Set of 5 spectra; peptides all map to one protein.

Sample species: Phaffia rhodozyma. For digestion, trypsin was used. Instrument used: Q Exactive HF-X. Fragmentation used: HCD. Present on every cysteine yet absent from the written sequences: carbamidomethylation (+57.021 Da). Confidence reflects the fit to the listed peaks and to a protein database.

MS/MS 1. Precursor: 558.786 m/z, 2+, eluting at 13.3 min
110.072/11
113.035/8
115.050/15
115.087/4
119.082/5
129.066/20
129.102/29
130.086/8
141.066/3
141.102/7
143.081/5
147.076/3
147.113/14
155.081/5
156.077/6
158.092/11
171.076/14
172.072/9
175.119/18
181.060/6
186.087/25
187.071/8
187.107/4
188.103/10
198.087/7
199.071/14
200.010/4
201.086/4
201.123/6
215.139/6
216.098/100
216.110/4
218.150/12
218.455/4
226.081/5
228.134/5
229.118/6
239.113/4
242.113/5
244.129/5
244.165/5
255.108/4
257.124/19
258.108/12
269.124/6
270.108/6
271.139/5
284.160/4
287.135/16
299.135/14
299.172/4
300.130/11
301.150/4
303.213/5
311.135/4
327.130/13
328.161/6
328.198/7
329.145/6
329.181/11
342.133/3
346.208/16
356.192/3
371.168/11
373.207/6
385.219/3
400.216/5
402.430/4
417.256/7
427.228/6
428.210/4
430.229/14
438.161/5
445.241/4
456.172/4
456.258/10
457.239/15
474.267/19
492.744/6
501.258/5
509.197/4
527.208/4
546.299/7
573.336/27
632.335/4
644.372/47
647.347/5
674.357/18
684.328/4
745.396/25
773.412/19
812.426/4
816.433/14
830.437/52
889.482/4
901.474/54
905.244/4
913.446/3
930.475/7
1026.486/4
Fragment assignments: 147.113 -> y1+, 218.150 -> y2+, 346.208 -> y3+, 474.267 -> y4+, 573.336 -> y5+, 644.372 -> y6+, 773.412 -> y7+, 830.437 -> y8+, 901.474 -> y9+, 216.098 -> b2+, 287.135 -> b3+, 129.102 -> y1-H2O+, 130.086 -> y1-NH3+, 201.123 -> y2-NH3+, 328.198 -> y3-H2O+, 329.181 -> y3-NH3+, 456.258 -> y4-H2O+, 457.239 -> y4-NH3+, 812.426 -> y8-H2O+, 198.087 -> b2-H2O+, 199.071 -> b2-NH3+, 269.124 -> b3-H2O+, 270.108 -> b3-NH3+, 327.130 -> b4-NH3+, 456.172 -> b5-NH3+, 527.208 -> b6-NH3+, 188.103 -> a2+, 129.066 -> int(AG), 158.092 -> int(NA-CO), 186.087 -> int(NA), 187.071 -> int(GE), 201.086 -> int(EA), 228.134 -> int(VQ), 257.124 -> int(QQ), 258.108 -> int(AGE), 299.172 -> int(AVQ), 328.161 -> int(QQA), 329.145 -> int(AGEA), 356.192 -> int(VQQ), 427.228 -> int(AVQQ), 428.210 -> int(EAVQ)
Sequence: TNAGEAVQQAK
Match confidence: confident, 99%

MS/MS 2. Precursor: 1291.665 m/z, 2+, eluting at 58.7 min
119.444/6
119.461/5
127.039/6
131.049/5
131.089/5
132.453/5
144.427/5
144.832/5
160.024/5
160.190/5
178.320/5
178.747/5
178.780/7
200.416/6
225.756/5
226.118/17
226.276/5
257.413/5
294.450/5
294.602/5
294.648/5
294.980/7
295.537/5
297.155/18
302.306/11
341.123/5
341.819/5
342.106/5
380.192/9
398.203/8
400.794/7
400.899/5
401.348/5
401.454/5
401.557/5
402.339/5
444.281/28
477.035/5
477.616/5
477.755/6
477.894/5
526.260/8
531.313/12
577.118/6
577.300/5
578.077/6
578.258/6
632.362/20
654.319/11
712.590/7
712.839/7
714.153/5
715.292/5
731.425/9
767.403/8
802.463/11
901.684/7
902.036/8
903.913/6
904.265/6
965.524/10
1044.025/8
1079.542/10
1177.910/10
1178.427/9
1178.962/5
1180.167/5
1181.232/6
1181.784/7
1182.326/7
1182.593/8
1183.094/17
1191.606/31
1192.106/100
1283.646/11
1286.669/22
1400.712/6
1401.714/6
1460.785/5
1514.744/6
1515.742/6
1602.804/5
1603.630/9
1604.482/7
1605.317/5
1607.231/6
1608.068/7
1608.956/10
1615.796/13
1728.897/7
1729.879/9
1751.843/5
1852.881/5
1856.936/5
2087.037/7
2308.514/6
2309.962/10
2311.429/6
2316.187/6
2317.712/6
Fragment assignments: 444.281 -> y4+, 531.313 -> y5+, 632.362 -> y6+, 731.425 -> y7+, 802.463 -> y8+, 965.524 -> y9+, 1286.669 -> y12+, 1400.712 -> y13+, 1514.744 -> y14+, 1615.796 -> y15+, 1728.897 -> y16+, 1856.936 -> y17+, 1191.606 -> y22++, 1182.593 -> b11+, 1183.094 -> y22-NH3++, 297.155 -> int(PQA), 398.203 -> int(PQAT), 526.260 -> int(PQATQ), 654.319 -> int(PQATQQ), 1401.714 -> y13+ isotope, 1515.742 -> y14+ isotope
Sequence: TVPQATQQITNNPSHYAVTSPTVK
Match confidence: confident, 99%

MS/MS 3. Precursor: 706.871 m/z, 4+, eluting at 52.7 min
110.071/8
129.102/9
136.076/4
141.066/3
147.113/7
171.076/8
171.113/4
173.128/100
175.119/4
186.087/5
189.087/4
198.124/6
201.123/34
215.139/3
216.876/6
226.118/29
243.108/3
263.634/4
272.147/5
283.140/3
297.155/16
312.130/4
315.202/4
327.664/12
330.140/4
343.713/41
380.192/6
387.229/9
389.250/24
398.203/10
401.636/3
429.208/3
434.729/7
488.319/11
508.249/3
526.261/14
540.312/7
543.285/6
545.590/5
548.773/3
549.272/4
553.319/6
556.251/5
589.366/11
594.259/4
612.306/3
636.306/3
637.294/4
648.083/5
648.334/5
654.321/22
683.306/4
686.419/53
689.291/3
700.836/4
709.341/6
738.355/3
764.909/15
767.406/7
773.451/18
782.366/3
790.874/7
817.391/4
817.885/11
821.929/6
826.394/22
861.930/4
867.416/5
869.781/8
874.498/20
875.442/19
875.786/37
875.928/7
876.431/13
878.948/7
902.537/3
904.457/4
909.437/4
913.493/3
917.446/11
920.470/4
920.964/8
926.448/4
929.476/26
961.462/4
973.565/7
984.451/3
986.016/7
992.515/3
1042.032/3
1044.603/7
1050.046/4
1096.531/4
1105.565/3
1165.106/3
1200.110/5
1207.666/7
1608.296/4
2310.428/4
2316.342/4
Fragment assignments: 147.113 -> y1+, 389.250 -> y2+, 488.319 -> y3+, 589.366 -> y4+, 686.419 -> y5+, 343.713 -> y5++, 773.451 -> y6+, 387.229 -> y6++, 874.498 -> y7+, 973.565 -> y8+, 1044.603 -> y9+, 1207.666 -> y10+, 764.909 -> y13++, 821.929 -> y14++, 878.948 -> y15++, 929.476 -> y16++, 986.016 -> y17++, 1050.046 -> y18++, 1200.110 -> y21++, 201.123 -> b2+, 926.448 -> b17++, 129.102 -> y1-H2O+, 920.470 -> y16-H2O++, 920.964 -> y16-NH3++, 1105.565 -> y19-NH3++, 917.446 -> b17-H2O++, 173.128 -> a2+, 171.076 -> int(TS-H2O), 171.113 -> int(AV), 189.087 -> int(TS), 198.124 -> int(PQ-CO), 215.139 -> int(IT), 226.118 -> int(PQ), 297.155 -> int(PQA), 312.130 -> int(TNN-H2O), 330.140 -> int(TNN), 398.203 -> int(PQAT), 429.208 -> int(QATQ), 526.261 -> int(PQATQ), 540.312 -> int(PTVK(gg)), 556.251 -> int(PSHYA), 654.321 -> int(PQATQQ), 110.071 -> immonium H, 136.076 -> immonium Y
Sequence: TVPQATQQITNNPSHYAVTSPTVK(gg)K
Match confidence: confident, 98%

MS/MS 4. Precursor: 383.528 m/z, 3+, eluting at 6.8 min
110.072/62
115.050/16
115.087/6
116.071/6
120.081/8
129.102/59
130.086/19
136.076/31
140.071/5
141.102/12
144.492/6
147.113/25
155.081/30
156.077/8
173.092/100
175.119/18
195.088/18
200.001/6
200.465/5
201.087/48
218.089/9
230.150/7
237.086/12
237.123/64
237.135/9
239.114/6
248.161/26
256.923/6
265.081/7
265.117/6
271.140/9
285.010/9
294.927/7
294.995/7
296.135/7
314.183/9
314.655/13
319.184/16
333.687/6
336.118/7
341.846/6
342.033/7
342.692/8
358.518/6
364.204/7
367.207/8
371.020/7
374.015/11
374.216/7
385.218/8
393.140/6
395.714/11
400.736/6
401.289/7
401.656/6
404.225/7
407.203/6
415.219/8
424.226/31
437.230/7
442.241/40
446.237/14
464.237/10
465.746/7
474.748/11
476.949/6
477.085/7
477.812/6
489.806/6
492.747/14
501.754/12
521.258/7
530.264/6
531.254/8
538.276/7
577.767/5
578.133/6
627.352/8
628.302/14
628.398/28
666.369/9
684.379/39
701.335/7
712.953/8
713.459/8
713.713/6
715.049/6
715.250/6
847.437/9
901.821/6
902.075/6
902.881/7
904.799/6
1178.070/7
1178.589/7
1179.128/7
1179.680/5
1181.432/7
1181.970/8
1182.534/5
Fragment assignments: 147.113 -> y1+, 248.161 -> y2+, 385.218 -> y3+, 442.241 -> y4+, 684.379 -> y5+, 342.692 -> y5++, 847.437 -> y6+, 424.226 -> y6++, 474.748 -> y7++, 201.087 -> b2+, 129.102 -> y1-H2O+, 130.086 -> y1-NH3+, 230.150 -> y2-H2O+, 116.071 -> y2-NH3++, 367.207 -> y3-H2O+, 666.369 -> y5-H2O+, 333.687 -> y5-H2O++, 415.219 -> y6-H2O++, 465.746 -> y7-H2O++, 530.264 -> y8-H2O++, 173.092 -> a2+, 296.135 -> int(GHT), 538.276 -> int(K(gg)GHT), 110.072 -> immonium H, 136.076 -> immonium Y
Sequence: AETYK(gg)GHTK
Match confidence: confident, 99%

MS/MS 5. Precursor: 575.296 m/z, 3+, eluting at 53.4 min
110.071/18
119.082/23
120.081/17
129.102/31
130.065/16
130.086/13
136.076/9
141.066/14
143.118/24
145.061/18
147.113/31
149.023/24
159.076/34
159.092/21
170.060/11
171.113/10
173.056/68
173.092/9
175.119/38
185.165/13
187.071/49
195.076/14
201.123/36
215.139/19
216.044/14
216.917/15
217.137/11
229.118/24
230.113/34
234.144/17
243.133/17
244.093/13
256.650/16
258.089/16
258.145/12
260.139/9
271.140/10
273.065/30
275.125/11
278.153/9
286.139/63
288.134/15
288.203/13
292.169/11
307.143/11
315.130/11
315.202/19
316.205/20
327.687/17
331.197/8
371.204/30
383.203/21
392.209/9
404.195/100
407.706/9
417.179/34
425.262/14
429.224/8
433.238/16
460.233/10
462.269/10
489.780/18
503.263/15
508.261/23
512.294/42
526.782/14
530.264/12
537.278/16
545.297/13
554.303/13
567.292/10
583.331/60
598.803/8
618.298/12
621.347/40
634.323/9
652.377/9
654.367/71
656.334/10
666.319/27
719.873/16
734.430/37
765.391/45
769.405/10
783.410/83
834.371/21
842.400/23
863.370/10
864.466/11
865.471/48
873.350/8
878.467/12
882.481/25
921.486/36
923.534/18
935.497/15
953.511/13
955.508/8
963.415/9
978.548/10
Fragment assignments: 175.119 -> y1+, 288.203 -> y2+, 425.262 -> y3+, 512.294 -> y4+, 256.650 -> y4++, 583.331 -> y5+, 292.169 -> y5++, 654.367 -> y6+, 327.687 -> y6++, 783.410 -> y7+, 392.209 -> y7++, 882.481 -> y8+, 953.511 -> y9+, 598.803 -> y11++, 719.873 -> y12++, 769.405 -> y13++, 187.071 -> b2+, 286.139 -> b3+, 842.400 -> b7+, 383.203 -> y7-H2O++, 864.466 -> y8-H2O+, 935.497 -> y9-H2O+, 159.076 -> a2+, 258.145 -> a3+, 230.113 -> int(AAS), 315.130 -> int(NEA), 110.071 -> immonium H
Sequence: GEVK(gg)NEAVEAASHLR
Match confidence: confident, 99%

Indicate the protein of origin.
Uncharacterized protein (A0A0F7SSD1).

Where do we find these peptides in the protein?
TVPQATQQITNNPSHYAVTSPTVK (2-25), TVPQATQQITNNPSHYAVTSPTVKK (2-26), GEVKNEAVEAASHLR (132-146), TNAGEAVQQAK (250-260), AETYKGHTK (402-410).

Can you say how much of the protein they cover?
Residue count: 60 covered of 946 total (6%).